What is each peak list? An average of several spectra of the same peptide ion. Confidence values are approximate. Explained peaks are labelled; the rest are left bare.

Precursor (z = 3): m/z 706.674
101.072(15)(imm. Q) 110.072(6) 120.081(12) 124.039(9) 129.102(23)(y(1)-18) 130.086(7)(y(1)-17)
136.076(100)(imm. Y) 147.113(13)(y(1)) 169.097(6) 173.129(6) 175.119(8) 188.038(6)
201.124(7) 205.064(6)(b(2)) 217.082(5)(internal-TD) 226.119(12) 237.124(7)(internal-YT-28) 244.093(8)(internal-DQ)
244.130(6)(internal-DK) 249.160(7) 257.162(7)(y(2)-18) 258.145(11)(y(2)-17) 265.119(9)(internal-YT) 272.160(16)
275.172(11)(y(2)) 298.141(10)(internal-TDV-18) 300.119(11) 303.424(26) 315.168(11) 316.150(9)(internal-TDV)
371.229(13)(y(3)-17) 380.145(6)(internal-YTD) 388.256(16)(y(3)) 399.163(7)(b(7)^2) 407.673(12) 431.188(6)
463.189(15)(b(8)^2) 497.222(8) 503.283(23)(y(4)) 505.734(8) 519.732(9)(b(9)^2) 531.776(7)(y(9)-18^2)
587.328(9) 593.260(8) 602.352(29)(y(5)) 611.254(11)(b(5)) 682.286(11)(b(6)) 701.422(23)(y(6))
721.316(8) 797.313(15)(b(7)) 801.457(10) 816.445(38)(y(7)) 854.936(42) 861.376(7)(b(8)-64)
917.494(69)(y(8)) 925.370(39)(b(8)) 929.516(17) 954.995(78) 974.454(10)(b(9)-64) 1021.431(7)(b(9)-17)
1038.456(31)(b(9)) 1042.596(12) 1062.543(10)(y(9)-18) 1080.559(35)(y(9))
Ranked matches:
1) GM[Oxidation]DKYADQLYTDVVDLQK [near certain]
Share of listed intensity explained: 65%
Order not shown by the fragments: G1-M2, D3-Y5

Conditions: Taxon: Escherichia coli. Acquired with HCD fragmentation.